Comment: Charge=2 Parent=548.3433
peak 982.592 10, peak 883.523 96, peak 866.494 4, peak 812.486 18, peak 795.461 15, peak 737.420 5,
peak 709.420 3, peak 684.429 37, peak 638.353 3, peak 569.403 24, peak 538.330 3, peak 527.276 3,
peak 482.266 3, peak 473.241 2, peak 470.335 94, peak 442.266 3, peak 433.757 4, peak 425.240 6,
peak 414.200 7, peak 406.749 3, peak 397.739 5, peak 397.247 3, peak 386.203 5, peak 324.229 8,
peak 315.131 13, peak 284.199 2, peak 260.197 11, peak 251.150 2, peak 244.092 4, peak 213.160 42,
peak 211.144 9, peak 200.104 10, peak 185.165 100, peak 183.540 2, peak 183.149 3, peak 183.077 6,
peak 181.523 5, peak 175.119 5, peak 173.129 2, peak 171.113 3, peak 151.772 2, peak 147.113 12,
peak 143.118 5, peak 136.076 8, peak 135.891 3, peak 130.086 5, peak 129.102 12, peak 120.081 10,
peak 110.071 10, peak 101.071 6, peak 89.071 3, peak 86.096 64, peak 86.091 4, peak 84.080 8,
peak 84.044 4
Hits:
1) LVAQDVPLLK [99%]
Molecular formula: C51H90N12O14 | Calculated monoisotopic mass: 1094.6699 Da | Precursor mass error: +1.9 ppm | Organism: Toxoplasma gondii | Measured neutral mass: 1094.672 Da
Peak assignments:
84.04	imm Q-NH3
84.08	imm K-NH3
86.10	imm L/I
101.07	imm Q
129.10	y1-H2O
130.09	y1-NH3
143.12	int. VA-CO
147.11	y1
171.11	int. VA
183.15	int. PL-CO
185.17	a2
200.10	int. AQ
211.14	int. PL
213.16	b2
244.09	int. QD
260.20	y2
284.20	b3
315.13	int. AQD
324.23	int. PLL
397.74	y7-H2O(2+)
406.75	y7(2+)
414.20	int. VAQD
425.24	int. DVPL
433.76	y8-NH3(2+)
442.27	y8(2+)
470.34	y4
569.40	y5
684.43	y6
795.46	y7-NH3
812.49	y7
866.49	y8-NH3
883.52	y8
982.59	y9

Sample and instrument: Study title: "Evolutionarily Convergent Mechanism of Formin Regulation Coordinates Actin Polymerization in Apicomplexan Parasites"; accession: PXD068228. Origin (species): Toxoplasma gondii ME49. The sample: strain: ME49; extract: in-gel tryptic digest. Digestion of the proteins employed trypsin. Measured on Orbitrap Eclipse.